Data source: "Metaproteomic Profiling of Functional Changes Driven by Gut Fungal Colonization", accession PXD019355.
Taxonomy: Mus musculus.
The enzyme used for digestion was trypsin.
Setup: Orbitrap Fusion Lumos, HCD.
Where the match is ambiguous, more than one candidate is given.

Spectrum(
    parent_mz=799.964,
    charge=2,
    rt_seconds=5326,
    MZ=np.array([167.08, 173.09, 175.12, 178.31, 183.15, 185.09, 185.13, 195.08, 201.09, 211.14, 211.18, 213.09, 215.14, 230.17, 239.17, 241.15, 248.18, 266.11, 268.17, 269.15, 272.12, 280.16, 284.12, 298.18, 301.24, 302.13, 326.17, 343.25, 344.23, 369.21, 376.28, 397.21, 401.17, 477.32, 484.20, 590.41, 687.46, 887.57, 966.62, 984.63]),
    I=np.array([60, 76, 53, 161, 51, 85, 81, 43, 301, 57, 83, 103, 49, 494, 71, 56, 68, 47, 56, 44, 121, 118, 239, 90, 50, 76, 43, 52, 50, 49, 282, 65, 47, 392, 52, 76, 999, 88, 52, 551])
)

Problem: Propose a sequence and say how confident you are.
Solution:
1. AEAETLPSLPITK[+229.1629] (confidence 0.99)

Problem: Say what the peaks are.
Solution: int(PS-18) (167.08) | a(2) (173.09) | int(LP-28) (183.15) | int(PS) (185.09) | b(2) (201.09) | int(LP) (211.14) | int(TL) (215.14) | tag ion (230.17) | b(3) (272.12) | int(LPS-18) (280.16) | int(AET-18) (284.12) | int(LPS) (298.18) | int(AET) (302.13) | y(1) (376.28) | b(4) (401.17) | y(2) (477.32) | b(5)-18 (484.20) | y(3) (590.41) | y(4) (687.46) | y(6) (887.57) | y(7)-18 (966.62) | y(7) (984.63)

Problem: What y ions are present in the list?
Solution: y1, y2, y3, y4, y6 and y7.

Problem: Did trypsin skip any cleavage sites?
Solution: No, none.

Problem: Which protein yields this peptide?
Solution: Bifunctional 3'-phosphoadenosine 5'-phosphosulfate synthase 2 (Papss2, O88428), residues 240 to 252.